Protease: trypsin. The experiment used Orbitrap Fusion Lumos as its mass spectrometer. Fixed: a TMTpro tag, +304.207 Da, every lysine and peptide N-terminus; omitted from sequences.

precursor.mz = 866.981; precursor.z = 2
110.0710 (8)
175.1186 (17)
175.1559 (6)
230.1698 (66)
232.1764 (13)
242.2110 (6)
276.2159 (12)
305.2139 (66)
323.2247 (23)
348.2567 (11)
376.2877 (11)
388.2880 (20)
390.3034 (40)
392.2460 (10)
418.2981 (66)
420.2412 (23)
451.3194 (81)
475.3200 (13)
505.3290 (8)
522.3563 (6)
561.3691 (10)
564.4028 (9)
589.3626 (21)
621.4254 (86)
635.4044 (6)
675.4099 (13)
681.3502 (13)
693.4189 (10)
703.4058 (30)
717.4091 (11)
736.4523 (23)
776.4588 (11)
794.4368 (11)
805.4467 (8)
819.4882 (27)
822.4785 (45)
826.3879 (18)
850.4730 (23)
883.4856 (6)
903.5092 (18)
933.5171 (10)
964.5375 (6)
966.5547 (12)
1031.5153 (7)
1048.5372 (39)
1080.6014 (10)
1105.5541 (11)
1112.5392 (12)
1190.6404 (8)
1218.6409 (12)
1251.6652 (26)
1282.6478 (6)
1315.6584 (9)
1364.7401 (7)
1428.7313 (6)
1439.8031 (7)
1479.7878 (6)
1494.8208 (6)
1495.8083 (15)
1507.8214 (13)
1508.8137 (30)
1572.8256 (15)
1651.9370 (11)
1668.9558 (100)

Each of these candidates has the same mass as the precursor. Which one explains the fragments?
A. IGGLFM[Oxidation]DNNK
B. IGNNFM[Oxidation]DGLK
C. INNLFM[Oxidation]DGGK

The peptide is IGNNFM[Oxidation]DGLK (B). How many b and y ions does each candidate match? 6 for A, 13 for B and 4 for C.

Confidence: high
Ion assignments: 451.32 -> y1 +K, 564.40 -> y2 +L, 621.43 -> y3 +G, 736.45 -> y4 +D, 883.49 -> y5 +M[Oxidation], 1315.66 -> y9, 418.30 -> b1 +I, 475.32 -> b2 +G, 589.36 -> b3 +N, 703.41 -> b4 +N, 850.47 -> b5 +F, 1112.54 -> b7 +M[Oxidation]D, 1282.65 -> b9 +GL, 819.49 -> y5-CH4SO, 966.55 -> y6-CH4SO, 1080.60 -> y7-CH4SO, 1251.67 -> y9-CH4SO, 933.52 -> b6-CH4SO, 1048.54 -> b7-CH4SO, 1105.55 -> b8-CH4SO, 1218.64 -> b9-CH4SO, 390.30 -> a1, 561.37 -> a3, 675.41 -> a4, 822.48 -> a5, 305.21 -> intact tag